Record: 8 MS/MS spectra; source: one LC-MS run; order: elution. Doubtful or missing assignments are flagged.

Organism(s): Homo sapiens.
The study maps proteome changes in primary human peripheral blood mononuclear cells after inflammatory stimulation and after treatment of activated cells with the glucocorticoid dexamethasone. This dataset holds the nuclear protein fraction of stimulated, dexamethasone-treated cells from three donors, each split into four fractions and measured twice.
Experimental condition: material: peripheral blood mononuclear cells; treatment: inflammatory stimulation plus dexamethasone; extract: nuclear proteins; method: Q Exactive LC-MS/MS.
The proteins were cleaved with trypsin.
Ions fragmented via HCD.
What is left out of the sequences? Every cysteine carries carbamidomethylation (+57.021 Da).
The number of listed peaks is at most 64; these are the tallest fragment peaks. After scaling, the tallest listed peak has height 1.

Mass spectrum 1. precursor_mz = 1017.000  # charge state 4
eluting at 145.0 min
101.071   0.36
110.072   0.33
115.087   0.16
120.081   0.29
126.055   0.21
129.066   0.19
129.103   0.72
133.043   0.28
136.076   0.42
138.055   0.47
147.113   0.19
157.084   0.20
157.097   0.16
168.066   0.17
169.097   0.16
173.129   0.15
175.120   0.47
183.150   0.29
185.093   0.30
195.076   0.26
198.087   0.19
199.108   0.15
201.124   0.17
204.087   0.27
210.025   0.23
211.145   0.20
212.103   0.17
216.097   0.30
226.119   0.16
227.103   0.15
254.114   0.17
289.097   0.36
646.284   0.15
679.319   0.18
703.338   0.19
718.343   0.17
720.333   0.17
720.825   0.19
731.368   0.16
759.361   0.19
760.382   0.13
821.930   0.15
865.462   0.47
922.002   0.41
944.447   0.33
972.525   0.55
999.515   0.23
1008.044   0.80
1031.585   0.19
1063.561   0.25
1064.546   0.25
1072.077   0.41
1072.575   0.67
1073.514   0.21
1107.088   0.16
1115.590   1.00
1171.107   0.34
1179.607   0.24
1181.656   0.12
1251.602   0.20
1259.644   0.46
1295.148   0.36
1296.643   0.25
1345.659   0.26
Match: LPSSSTWGQQSNTTACQSQATLSLAEIQKLEEERER as its M+1 isotope, 90%
Protein: GRB10-interacting GYF protein 2 (GIGYF2, Q6Y7W6)
What each peak is: 1115.590 = y19++ | 1008.044 = y17++ | 1072.575 = y18++ isotope | 972.525 = y16++ | 865.462 = y14++ | 175.120 = y1 | 1259.644 = y21++ | 1072.077 = y18++ | 922.002 = y15++ | 289.097 = internal-CQ | 1295.148 = y22++ | 101.071 = imm(Q) | 1171.107 = y20-NH3++ | 944.447 = b9 | 185.093 = internal-PS | 216.097 = internal-QS | 183.150 = a2 | 133.043 = imm(C(cam)) | 1345.659 = y23++ | 1063.561 = y18-NH3++ | 1179.607 = y20++ | 999.515 = y17-NH3++ | 211.145 = b2 | 759.361 = b7 | 198.087 = internal-QS-H2O | 718.343 = y5 | 201.124 = internal-LS | 1107.088 = y19-NH3++ | 157.097 = internal-PS-CO | 731.368 = a7 | 173.129 = internal-LS-CO | 821.930 = y13++ | 646.284 = internal-PSSSTW

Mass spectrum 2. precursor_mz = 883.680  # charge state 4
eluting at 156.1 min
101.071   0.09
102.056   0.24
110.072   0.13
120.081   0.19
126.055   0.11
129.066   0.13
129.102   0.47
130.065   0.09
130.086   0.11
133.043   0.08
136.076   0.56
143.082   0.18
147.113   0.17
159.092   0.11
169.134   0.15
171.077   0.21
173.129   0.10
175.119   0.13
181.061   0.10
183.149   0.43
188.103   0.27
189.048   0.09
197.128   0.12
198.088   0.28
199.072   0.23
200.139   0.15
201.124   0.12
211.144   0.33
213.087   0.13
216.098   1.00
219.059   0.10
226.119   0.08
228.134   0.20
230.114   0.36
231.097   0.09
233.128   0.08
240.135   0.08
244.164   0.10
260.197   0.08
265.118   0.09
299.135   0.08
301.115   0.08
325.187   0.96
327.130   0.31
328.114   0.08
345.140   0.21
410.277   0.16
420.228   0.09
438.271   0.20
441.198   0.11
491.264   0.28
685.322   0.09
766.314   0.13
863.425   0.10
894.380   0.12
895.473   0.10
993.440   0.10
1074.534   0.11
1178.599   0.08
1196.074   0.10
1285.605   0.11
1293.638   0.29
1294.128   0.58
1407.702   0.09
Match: NTEYPLNLPVEDIQKRPDQ[Deamidated]TWVQCDACLK, 40%; else NTEYPLNLPVEDIQ[Deamidated]KRPDQTWVQCDACLK, 25%; else NTEYPLNLPVEDIQKRPDQTWVQCDACLK as its M+1 isotope, 15%; else NTEYPLN[Deamidated]LPVEDIQKRPDQTWVQCDACLK, 10%
Protein: MORC family CW-type zinc finger protein 3 (MORC3, Q14149)
What each peak is (top candidate): 216.098 = b2 | 325.187 = internal-PLN | 1294.128 = y21++ | 136.076 = imm(Y) | 129.102 = y1-H2O | 183.149 = internal-PL-CO | 211.144 = internal-PL | 327.130 = b3-H2O | 491.264 = y4 | 198.088 = b2-H2O | 188.103 = a2 | 102.056 = imm(E) | 199.072 = b2-NH3 | 345.140 = b3 | 438.271 = internal-PLNL | 228.134 = internal-LN | 147.113 = y1 | 169.134 = internal-PV-CO | 200.139 = internal-LN-CO | 213.087 = internal-PD | 766.314 = y6 | 197.128 = internal-PV | 894.380 = y7 | 1285.605 = y21-NH3++ | 159.092 = imm(W) | 130.086 = y1-NH3 | 441.198 = internal-PVED | 993.440 = y8 | 420.228 = y3 | 101.071 = imm(Q) | 231.097 = internal-TE | 328.114 = b3-NH3 | 260.197 = y2 | 133.043 = imm(C(cam))

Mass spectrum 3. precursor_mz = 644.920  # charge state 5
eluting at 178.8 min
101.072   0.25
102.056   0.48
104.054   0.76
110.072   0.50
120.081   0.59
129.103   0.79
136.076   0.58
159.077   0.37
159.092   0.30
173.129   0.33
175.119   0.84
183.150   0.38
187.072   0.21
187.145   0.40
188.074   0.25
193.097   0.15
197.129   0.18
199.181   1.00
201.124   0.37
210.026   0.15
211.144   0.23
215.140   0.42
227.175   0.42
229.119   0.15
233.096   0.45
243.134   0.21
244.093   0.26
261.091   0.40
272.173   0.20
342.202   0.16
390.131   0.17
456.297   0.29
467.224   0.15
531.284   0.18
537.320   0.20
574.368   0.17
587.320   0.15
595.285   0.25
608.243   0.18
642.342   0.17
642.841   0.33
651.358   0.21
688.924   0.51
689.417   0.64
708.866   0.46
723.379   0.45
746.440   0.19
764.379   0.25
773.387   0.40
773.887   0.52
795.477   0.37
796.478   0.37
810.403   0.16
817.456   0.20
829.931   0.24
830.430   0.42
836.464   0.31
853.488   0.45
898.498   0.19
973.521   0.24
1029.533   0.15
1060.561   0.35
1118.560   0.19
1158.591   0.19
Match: MEEIGRISIEMN[Deamidated]GTLEDQLSHLKQYER, 85%; else MEEIGRISIEMNGTLEDQLSHLKQYER as its M+1 isotope, 15%
Deamidation and a 13C precursor both add about 1 Da.
Protein: Alpha-actinin-4 (ACTN4, O43707)
What each peak is (top candidate): 175.119 = y1 | 104.054 = imm(M) | 136.076 = imm(Y) | 773.887 = y12++ isotope | 110.072 = imm(H) | 102.056 = imm(E) | 708.866 = y11++ | 233.096 = a2 | 723.379 = y5 | 830.430 = y13++ isotope | 261.091 = b2 | 773.387 = y12++ | 1060.561 = y8 | 642.841 = y10-NH3++ | 836.464 = y6 | 101.072 = imm(Q) | 764.379 = y12-H2O++ | 595.285 = y4 | 829.931 = y13++ | 973.521 = y7 | 651.358 = y10++ | 1158.591 = b10 | 390.131 = b3 | 642.342 = y10-H2O++ | 1029.533 = b9 | 467.224 = y3 | 587.320 = y9++

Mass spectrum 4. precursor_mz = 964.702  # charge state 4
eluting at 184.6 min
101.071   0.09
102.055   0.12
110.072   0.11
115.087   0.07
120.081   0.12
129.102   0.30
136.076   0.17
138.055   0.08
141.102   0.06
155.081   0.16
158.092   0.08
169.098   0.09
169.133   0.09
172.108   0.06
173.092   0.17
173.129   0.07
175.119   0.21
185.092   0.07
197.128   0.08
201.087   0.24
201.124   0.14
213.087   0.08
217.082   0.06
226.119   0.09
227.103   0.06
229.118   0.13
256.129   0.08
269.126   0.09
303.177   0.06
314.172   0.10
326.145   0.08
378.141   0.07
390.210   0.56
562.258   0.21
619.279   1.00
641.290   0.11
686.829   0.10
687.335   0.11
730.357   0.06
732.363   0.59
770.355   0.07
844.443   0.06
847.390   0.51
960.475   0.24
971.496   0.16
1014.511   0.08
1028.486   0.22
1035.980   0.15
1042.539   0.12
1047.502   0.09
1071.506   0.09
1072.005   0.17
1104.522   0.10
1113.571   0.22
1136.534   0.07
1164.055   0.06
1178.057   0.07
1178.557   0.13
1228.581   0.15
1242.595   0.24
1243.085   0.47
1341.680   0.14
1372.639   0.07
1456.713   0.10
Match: AELMERLQAALDDEEAGGRPAMEPGNGSLDLGGDSAGR, 99%
Protein: Heterogeneous nuclear ribonucleoprotein U (HNRNPU, Q00839)
What each peak is: 619.279 = y7 | 732.363 = y8 | 390.210 = y4 | 847.390 = y9 | 201.087 = b2 | 960.475 = y10 | 1028.486 = b19++ | 1113.571 = b10 | 562.258 = y6 | 175.119 = y1 | 1072.005 = y23++ isotope | 173.092 = a2 | 971.496 = b8 | 155.081 = internal-PG | 1035.980 = y22++ | 1341.680 = b12 | 201.124 = internal-SL | 229.118 = internal-LD | 1178.557 = b22++ isotope | 1042.539 = b9 | 102.055 = imm(E) | 687.335 = y15++ isotope | 686.829 = y15++ | 1104.522 = y12 | 1456.713 = b13 | 314.172 = b3 | 1071.506 = y23++ | 169.098 = internal-PA | 269.126 = internal-PGN | 101.071 = imm(Q) | 1047.502 = y11 | 158.092 = y1-NH3 | 326.145 = internal-PGNG | 1178.057 = b22++ | 1372.639 = y15 | 173.129 = internal-SL-CO | 227.103 = internal-EP | 303.177 = y3 | 141.102 = internal-PA-CO | 730.357 = b6

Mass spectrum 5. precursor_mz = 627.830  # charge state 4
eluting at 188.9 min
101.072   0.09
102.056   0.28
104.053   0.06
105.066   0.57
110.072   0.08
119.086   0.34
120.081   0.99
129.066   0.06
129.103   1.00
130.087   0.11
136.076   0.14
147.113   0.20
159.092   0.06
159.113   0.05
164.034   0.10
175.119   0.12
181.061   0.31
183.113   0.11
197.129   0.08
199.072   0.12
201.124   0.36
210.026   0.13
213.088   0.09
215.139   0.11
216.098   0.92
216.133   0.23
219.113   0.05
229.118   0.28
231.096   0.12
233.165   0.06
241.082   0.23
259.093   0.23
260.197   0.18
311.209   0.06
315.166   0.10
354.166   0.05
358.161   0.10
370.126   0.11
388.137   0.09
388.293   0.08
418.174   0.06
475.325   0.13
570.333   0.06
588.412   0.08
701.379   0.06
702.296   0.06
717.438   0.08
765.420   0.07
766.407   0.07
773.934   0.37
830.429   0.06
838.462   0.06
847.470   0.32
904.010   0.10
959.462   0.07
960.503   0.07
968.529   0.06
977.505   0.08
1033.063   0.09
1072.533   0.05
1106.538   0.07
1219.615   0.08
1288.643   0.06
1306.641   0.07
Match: SQVEEELFSVRVQMEELSKLK, 99%
Protein: Plectin (PLEC, Q15149)
What each peak is: 129.103 = y1-H2O | 120.081 = imm(F) | 216.098 = b2 | 773.934 = y13++ | 847.470 = y14++ | 102.056 = imm(E) | 147.113 = y1 | 260.197 = y2 | 475.325 = y4 | 199.072 = b2-NH3 | 370.126 = internal-EEE-H2O | 130.087 = y1-NH3 | 315.166 = b3 | 904.010 = y15++ | 358.161 = internal-VEE | 101.072 = imm(Q) | 388.137 = internal-EEE | 1033.063 = y17++ | 588.412 = y5 | 388.293 = y3 | 960.503 = y8-NH3 | 765.420 = y13-NH3++ | 838.462 = y14-H2O++ | 968.529 = y16++ | 702.296 = b6 | 104.053 = imm(M) | 159.113 = y4+++

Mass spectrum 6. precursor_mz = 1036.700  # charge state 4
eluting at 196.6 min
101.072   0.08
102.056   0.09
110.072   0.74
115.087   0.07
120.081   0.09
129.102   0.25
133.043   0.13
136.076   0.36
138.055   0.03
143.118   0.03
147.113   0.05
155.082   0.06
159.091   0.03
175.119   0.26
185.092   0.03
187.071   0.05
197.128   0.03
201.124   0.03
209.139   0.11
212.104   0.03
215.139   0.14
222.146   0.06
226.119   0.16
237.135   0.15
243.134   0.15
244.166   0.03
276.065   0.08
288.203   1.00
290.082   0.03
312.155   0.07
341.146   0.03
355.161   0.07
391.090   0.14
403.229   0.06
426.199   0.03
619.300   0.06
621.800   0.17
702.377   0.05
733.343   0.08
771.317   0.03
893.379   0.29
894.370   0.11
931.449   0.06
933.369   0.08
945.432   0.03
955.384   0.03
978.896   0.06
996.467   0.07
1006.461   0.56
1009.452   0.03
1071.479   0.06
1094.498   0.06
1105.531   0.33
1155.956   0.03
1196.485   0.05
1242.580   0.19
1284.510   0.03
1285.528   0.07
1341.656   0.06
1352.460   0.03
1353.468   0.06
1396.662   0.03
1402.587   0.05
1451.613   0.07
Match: IECDDKGDGSCDVRYWPQ[Deamidated]EAGEYAVHVLCNSEDIR, 90%
Protein: Filamin-A (FLNA, P21333)
What each peak is: 288.203 = y2 | 110.072 = imm(H) | 1006.461 = y8 | 136.076 = imm(Y) | 1105.531 = y9 | 893.379 = y7 | 175.119 = y1 | 1242.580 = y10 | 621.800 = y10++ | 237.135 = internal-VH | 243.134 = b2 | 215.139 = a2 | 391.090 = internal-CDD | 133.043 = imm(C(cam)) | 209.139 = internal-VH-CO | 102.056 = imm(E) | 933.369 = b8 | 733.343 = y6 | 276.065 = internal-CD | 1451.613 = b25++ | 403.229 = y3 | 1341.656 = y11 | 978.896 = b16++ | 931.449 = y23+++ | 619.300 = y5 | 1094.498 = y19++ | 187.071 = internal-GE | 1396.662 = y23++ | 771.317 = b19+++ | 290.082 = internal-EC | 1352.460 = b12 | 159.091 = imm(W)

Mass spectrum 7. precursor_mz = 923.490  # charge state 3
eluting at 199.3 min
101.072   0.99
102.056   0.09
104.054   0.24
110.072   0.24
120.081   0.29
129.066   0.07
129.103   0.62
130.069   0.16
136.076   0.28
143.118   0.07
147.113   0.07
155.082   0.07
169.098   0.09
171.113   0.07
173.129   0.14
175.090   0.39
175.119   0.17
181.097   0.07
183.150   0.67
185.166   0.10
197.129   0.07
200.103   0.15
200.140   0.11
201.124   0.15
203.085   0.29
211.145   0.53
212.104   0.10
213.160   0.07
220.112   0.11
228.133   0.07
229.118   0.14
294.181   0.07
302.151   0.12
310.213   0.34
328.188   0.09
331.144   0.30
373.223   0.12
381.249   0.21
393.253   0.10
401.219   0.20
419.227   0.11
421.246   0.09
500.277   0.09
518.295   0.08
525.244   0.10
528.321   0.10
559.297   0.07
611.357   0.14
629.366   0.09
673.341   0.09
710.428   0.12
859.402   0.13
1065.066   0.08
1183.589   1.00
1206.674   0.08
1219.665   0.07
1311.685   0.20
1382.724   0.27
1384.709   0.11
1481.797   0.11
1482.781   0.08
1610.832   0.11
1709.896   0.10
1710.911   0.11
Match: MAQPIVAFTVVEVAKPNIGENWPTR as its M+1 isotope, 90%
Protein: RNA helicase aquarius (AQR, O60306)
What each peak is: 1183.589 = y10 | 101.072 = imm(Q) | 175.090 = a2 | 310.213 = internal-PIV | 331.144 = b3 | 120.081 = imm(F) | 203.085 = b2 | 1382.724 = y12 | 104.054 = imm(M) | 381.249 = internal-PIVA | 1311.685 = y11 | 175.119 = y1 | 859.402 = y7 | 373.223 = y3 | 419.227 = internal-VAFT | 1710.911 = y15 isotope | 1481.797 = y13 | 1610.832 = y14 | 528.321 = internal-PIVAF | 1709.896 = y15 | 673.341 = y5 | 629.366 = internal-PIVAFT | 102.056 = imm(E) | 328.188 = internal-VVE | 559.297 = y4

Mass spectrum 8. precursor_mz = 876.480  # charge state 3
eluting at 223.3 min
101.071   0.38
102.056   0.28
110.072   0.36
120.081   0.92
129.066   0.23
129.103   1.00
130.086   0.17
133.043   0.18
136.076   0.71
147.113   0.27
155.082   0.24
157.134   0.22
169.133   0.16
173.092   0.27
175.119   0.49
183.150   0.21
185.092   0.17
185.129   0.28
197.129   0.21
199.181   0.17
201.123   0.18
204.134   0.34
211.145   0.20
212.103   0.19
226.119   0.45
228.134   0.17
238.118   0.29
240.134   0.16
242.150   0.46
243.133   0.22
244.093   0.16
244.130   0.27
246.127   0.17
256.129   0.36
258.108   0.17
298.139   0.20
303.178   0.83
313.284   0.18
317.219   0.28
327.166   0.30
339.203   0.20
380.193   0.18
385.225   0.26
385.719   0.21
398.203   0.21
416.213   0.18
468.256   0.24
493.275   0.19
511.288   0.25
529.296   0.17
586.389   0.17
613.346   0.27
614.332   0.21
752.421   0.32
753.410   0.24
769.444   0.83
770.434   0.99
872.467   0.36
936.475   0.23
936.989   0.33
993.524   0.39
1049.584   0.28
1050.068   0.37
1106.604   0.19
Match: ATTAALLLEAQAATGFLVDPVRN[Deamidated]QR, 75%; else ATTAALLLEAQ[Deamidated]AATGFLVDPVRNQR, 10%
The fragments leave the site open.
Protein: Plectin (PLEC, Q15149)
What each peak is (top candidate): 770.434 = y6 | 120.081 = imm(F) | 303.178 = y2 | 175.119 = y1 | 226.119 = internal-TAA-H2O | 993.524 = y18++ | 101.071 = imm(Q) | 1050.068 = y19++ | 872.467 = y16++ | 256.129 = b3-H2O | 936.989 = y17++ | 327.166 = b4-H2O | 102.056 = imm(E) | 244.130 = internal-TAA | 173.092 = b2 | 511.288 = b6-H2O | 468.256 = internal-DPVR | 753.410 = y6-NH3 | 155.082 = b2-H2O | 398.203 = b5-H2O | 385.719 = y6++ | 614.332 = y10-NH3++ | 1106.604 = y20++ | 416.213 = b5 | 529.296 = b6